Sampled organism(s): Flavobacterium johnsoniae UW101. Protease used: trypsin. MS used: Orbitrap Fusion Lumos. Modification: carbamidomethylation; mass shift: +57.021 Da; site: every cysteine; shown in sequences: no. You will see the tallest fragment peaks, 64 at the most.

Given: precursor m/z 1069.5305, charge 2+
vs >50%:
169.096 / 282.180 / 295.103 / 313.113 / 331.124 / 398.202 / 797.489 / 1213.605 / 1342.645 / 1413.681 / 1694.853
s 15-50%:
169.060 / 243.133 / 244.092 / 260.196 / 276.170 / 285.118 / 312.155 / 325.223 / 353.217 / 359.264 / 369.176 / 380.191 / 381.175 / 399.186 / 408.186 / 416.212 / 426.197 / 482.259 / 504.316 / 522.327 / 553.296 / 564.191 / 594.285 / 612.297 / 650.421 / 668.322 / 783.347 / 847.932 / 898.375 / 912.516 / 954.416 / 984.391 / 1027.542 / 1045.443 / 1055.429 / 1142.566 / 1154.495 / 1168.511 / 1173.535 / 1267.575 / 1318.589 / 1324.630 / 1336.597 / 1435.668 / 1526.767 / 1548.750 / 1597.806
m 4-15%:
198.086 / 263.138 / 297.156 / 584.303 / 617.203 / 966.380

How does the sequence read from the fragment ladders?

Neutral mass 2137.046 Da (precursor m/z 1069.5305, 2+).

y ions read from the C-terminal end; the starting point is water plus a proton (19.018):
y2 260.196: +241.178 = possibly K + L/I (order not shown)
y3 359.264: +99.068 = V
y4 522.327: +163.063 = Y
y5 650.421: +128.094 = K
y6 797.489: +147.068 = F
y7 912.516: +115.027 = D
y8 1027.542: +115.026 = D
y9 1142.566: +115.024 = D
y10 1213.605: +71.039 = A
y11 1342.645: +129.040 = E
y12 1413.681: +71.036 = A
y13 1526.767: +113.086 = L/I
y14 1597.806: +71.039 = A
y15 1694.853: +97.047 = P
Step from the final y ion to the whole peptide (MH+): 443.20 = a gap, not read here

b ions: N-terminus first, starting mass one proton (1.007):
b ion 244.092: +243.085 = possibly D + Q, or E + N, or G + W (order not shown)
b ion 331.124: +87.032 = S
b ion 612.297: +281.173 = a gap, not read here

Across the two ladders, b 331.124 to the complement of y 1694.853: 113.08 = L/I

What the steps support is {243.085}SLPALAEADDDFKYV{241.178}; they leave the rest open. Any L could be I.

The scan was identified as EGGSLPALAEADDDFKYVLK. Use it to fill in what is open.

243.085 Da is EGG, whose residues add up to 243.086.
241.178 Da is LK, whose residues add up to 241.179.
The whole peptide comes to 2137.058 Da, against 2137.046 measured.

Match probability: 99%
Interpreted peaks: 169.060: b2-18; 169.096: int PA; 244.092: b3; 260.196: y2; 263.138: int YV; 276.170: int FK; 282.180: int LPA; 313.113: b4-18; 331.124: b4; 353.217: int PALA; 359.264: y3; 426.197: b5-18; 482.259: int PALAE; 504.316: y4-18; 522.327: y4; 553.296: int PALAEA; 584.303: a7; 594.285: b7-18; 612.297: b7; 650.421: y5; 797.489: y6; 847.932: y15^2; 912.516: y7; 1027.542: y8; 1142.566: y9; 1213.605: y10; 1324.630: y11-18; 1342.645: y11; 1413.681: y12; 1526.767: y13; 1597.806: y14; 1694.853: y15